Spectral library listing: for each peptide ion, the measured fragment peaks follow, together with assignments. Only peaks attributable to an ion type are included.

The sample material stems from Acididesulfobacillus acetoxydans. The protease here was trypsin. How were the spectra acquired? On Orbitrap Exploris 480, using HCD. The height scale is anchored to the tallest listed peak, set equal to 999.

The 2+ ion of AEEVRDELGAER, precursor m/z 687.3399
<peaks>
m/z 102.06, Int. 122 (immonium E)
m/z 173.09, Int. 165 (a(2))
m/z 175.12, Int. 642 (y(1))
m/z 201.09, Int. 202 (b(2))
m/z 330.13, Int. 193 (b(3))
m/z 432.22, Int. 143 (y(4))
m/z 522.78, Int. 999 (y(9) 2+)
m/z 545.30, Int. 193 (y(5))
m/z 587.30, Int. 619 (y(10) 2+)
m/z 674.35, Int. 369 (y(6))
m/z 678.33, Int. 199 (prec-H2O 2+)
m/z 678.83, Int. 354 (prec-NH3 2+)
m/z 700.32, Int. 224 (b(6))
m/z 789.37, Int. 257 (y(7))
m/z 829.36, Int. 175 (b(7))
m/z 928.45, Int. 192 (y(8)-NH3)
m/z 942.45, Int. 110 (b(8))
m/z 999.47, Int. 161 (b(9))
m/z 1027.52, Int. 148 (y(9)-NH3)
m/z 1070.51, Int. 247 (b(10))
m/z 1156.55, Int. 193 (y(10)-NH3)
m/z 1199.57, Int. 457 (b(11))
</peaks>
Conf.: 99%

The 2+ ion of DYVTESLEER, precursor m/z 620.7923
<peaks>
m/z 136.08, Int. 94 (immonium Y)
m/z 175.12, Int. 111 (y(1))
m/z 251.10, Int. 806 (a(2))
m/z 279.10, Int. 507 (b(2))
m/z 304.16, Int. 69 (y(2))
m/z 378.17, Int. 80 (b(3))
m/z 433.21, Int. 61 (y(3))
m/z 546.29, Int. 60 (y(4))
m/z 633.33, Int. 343 (y(5))
m/z 762.37, Int. 314 (y(6))
m/z 863.42, Int. 999 (y(7))
m/z 962.48, Int. 401 (y(8))
</peaks>
Conf.: 99%

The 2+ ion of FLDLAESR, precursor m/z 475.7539
<peaks>
m/z 120.08, Int. 745 (immonium F)
m/z 175.12, Int. 135 (y(1))
m/z 233.17, Int. 478 (a(2))
m/z 261.16, Int. 100 (b(2))
m/z 262.16, Int. 115 (y(2))
m/z 376.19, Int. 93 (b(3))
m/z 462.23, Int. 172 (y(4))
m/z 575.32, Int. 269 (y(5))
m/z 690.35, Int. 999 (y(6))
m/z 803.44, Int. 174 (y(7))
</peaks>
Conf.: 99%